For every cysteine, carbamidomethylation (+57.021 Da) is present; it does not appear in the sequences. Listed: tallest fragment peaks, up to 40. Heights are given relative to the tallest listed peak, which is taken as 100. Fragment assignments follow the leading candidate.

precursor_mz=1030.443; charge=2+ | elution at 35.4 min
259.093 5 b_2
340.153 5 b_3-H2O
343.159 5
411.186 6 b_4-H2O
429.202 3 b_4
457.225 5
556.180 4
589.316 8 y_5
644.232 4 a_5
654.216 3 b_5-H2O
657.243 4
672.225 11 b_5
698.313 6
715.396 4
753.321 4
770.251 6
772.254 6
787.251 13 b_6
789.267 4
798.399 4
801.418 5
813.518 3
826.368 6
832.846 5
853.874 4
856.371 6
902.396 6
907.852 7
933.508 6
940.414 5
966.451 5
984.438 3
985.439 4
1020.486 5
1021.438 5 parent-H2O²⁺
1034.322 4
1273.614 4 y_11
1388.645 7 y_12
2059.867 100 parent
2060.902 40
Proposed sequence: EEVAY[+79.9663]DPEDETILEEAK
Chance of being right: 0.90
PTMs: phosphorylation on Y5
Formula: C85H131N18O39P
Intensity explained: 51%
Backbone bonds with an ion: 5 of 16
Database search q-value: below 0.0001
Taxon: Homo sapiens
Observed mass: 2058.871 Da
Order not shown by the fragments: V3-A4, P7-I12, L13-K17

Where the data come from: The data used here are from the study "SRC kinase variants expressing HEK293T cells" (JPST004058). Derived from Homo sapiens. Recorded for this sample: strain: HEK293T; material: cell lysate; extract: TiO2 phosphopeptide enrichment. The digesting enzyme was trypsin.